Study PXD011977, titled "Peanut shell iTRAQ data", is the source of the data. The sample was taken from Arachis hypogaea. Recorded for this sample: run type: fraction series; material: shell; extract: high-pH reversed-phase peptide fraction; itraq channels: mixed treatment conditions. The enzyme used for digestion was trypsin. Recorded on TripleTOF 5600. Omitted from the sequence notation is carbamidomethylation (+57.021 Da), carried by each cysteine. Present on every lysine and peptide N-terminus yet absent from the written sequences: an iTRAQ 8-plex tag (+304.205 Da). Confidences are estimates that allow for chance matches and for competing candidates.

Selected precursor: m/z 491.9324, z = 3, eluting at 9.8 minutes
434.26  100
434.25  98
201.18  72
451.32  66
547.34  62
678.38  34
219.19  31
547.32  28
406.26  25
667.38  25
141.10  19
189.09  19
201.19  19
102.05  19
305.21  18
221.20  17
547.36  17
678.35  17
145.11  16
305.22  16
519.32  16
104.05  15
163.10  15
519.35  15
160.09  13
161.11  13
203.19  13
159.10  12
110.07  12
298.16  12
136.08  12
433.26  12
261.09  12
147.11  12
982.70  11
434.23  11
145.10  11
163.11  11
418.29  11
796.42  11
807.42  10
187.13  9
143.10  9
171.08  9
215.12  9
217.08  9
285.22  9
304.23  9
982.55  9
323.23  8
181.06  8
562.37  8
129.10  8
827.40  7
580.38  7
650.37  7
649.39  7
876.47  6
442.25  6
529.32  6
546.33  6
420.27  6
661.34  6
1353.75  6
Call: EIMESEK (0.45); alternatively ELMESEK (0.45)
Neutral mass: 1472.775 Da
Fragment ions under the best match:
102.05: immonium E
104.05: immonium M
406.26: a(1)
434.26: b(1)
451.32: y(1)
519.35: a(2)
547.34: b(2)
649.39: y(3)-H2O
650.37: y(3)-NH3
667.38: y(3)
678.38: b(3)
796.42: y(4)
807.42: b(4)